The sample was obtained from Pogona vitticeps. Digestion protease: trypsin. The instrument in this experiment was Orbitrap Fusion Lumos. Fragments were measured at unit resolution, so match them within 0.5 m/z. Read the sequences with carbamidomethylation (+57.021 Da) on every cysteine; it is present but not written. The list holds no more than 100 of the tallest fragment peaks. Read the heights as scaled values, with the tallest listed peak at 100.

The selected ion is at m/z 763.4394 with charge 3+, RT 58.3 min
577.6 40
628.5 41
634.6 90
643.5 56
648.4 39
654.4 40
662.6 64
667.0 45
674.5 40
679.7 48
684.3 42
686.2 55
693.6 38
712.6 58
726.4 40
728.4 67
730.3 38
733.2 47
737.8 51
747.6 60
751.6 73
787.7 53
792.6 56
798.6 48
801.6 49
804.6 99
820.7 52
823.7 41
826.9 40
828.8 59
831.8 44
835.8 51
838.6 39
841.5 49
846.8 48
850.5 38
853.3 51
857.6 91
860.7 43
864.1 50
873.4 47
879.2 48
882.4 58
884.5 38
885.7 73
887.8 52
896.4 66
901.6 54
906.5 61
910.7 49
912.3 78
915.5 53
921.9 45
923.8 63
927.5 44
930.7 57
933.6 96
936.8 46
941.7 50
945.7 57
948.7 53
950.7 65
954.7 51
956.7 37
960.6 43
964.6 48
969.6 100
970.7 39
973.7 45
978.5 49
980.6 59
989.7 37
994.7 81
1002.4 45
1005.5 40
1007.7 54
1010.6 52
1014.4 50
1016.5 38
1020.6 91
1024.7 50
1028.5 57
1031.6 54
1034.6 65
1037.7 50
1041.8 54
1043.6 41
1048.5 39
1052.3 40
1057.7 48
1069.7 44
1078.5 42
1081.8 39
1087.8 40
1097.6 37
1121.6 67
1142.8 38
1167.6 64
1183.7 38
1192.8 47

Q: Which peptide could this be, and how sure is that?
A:
1. GKLADKVALVTASTEGIGFAIAR | very high, 99%

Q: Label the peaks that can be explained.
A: 577.6: y5; 747.6: y7; 804.6: y8; 933.6: y9; 1034.6: y10; 1121.6: y11; 1192.8: y12; 838.6: y17++; 1052.3: y21++; 712.6: b7; 1057.7: b22++

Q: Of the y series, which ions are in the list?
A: y5, y7, y8, y9, y10, y11, y12, y17 and y21.

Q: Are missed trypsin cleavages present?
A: 2, C-terminal to K2 and K6.